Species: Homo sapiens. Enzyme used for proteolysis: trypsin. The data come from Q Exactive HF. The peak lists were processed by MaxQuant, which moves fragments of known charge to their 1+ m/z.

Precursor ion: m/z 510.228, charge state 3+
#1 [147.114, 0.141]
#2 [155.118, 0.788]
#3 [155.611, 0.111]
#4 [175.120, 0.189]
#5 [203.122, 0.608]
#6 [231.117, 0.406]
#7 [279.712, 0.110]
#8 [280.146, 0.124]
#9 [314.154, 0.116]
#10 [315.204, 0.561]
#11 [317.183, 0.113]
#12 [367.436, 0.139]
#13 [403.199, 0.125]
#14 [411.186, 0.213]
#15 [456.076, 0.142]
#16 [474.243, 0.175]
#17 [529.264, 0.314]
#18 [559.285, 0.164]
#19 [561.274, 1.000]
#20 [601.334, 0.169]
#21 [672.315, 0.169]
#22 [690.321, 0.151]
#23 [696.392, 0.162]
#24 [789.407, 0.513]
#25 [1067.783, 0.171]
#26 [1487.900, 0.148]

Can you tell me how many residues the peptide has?
13 residues.

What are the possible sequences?
KVEGDM(+15.99)YESANNR, firm, 99%

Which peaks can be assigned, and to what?
561.274: y5, 529.264: b5, 411.186: b7-H2O++, 175.120: y1, 474.243: y4, 672.315: y6-H2O, 690.321: y6

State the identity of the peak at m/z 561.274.
The signal at m/z 561.274 is annotated y5: the last 5 residues (SANNR), charge 1+.

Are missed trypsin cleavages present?
Count: 1. Location: after K1.